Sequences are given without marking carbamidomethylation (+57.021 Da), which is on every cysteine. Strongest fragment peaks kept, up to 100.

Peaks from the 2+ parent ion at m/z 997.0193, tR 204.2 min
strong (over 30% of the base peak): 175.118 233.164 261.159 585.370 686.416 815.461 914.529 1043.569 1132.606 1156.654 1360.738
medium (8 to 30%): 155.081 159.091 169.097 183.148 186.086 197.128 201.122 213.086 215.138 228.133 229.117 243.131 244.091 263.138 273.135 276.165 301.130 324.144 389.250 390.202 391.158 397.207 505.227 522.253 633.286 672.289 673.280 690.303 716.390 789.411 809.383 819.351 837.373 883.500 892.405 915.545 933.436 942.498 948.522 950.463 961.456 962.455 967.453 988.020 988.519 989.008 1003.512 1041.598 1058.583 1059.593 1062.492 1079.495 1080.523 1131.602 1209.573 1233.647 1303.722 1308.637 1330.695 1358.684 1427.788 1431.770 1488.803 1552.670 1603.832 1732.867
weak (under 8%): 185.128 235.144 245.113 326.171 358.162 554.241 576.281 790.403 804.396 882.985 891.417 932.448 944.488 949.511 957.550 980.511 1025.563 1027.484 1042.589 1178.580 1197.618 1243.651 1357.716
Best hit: GFLEGEGFIEVETPVLTR
Match confidence: confident
Elemental formula: C91H141N21O29; Calculated mass: 1992.0204 Da; Mass error: +1.8 ppm
Ions assigned:
1043.569,y9
1156.654,y10
1360.738,y12
815.461,y7
585.370,y5
914.529,y8
686.416,y6
233.164,internal-FL-CO
175.118,y1
261.159,internal-FL
1303.722,y11
988.519,prec-H2O(2+) isotope
201.122,internal-EV-CO
390.202,internal-FLE
837.373,b8
690.303,b7
276.165,y2
389.250,y3
244.091,internal-GEG
215.138,internal-LT
633.286,b6
229.117,internal-EV
988.020,prec-H2O(2+)
950.463,b9
243.131,internal-LE
1079.495,b10
391.158,internal-GEGF
672.289,b7-H2O
197.128,internal-PV
809.383,a8
1025.563,y9-H2O
1178.580,b11
358.162,internal-EVE
932.448,b9-H2O

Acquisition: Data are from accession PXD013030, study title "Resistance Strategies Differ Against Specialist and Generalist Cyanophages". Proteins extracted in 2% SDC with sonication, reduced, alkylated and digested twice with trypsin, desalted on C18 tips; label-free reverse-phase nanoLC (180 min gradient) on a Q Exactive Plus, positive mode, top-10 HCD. Sample details: organism: Synechococcus; treatment: cyanophage infection. The peptides result from digestion with trypsin. For these spectra the fragmentation method was HCD.